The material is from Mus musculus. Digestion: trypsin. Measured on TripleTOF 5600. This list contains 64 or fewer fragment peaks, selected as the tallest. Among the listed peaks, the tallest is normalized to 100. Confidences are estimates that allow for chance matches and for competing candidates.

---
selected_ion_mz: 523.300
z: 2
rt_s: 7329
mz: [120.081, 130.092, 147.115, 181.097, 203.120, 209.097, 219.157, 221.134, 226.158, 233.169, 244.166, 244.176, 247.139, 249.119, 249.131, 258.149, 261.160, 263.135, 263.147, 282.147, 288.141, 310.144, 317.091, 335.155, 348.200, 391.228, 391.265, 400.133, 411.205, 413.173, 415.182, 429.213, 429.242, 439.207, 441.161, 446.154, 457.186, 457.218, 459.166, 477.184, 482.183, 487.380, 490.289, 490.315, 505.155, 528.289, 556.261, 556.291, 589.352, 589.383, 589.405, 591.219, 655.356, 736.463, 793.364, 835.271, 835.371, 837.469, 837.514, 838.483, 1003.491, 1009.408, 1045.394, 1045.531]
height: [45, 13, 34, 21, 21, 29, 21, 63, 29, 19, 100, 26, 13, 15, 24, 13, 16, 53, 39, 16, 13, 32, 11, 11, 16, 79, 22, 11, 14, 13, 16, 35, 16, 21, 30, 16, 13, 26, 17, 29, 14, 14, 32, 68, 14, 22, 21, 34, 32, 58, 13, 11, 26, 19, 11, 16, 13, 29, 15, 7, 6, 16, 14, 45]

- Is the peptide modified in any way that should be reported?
  Yes. Reportable: cyclisation to pyroglutamate on the N-terminus.

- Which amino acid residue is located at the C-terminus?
  Lysine (K)

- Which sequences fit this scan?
  [Gln->pyro-Glu]-QPTFVVFPK
Confidence in the match: confident

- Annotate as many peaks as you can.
  imm(F) at 120.081; y1-NH3 at 130.092; y1 at 147.115; a2 at 181.097; b2 at 209.097; y2-H2O at 226.158; y2 at 244.166; a3 at 282.147; b3 at 310.144; internal-TFV at 348.200; y3 at 391.228; b4-H2O at 439.207; b4 at 457.218; y4 at 490.315; a5 at 528.289; b5 at 556.291; y5 at 589.383; b6 at 655.356; y6 at 736.463; y7 at 837.514

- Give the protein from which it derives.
  Matrix metalloproteinase-9 (Mmp9, P41245), residues 25 to 33 (not unique: other genes encoding it, 1).

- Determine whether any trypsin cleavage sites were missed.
  It has none.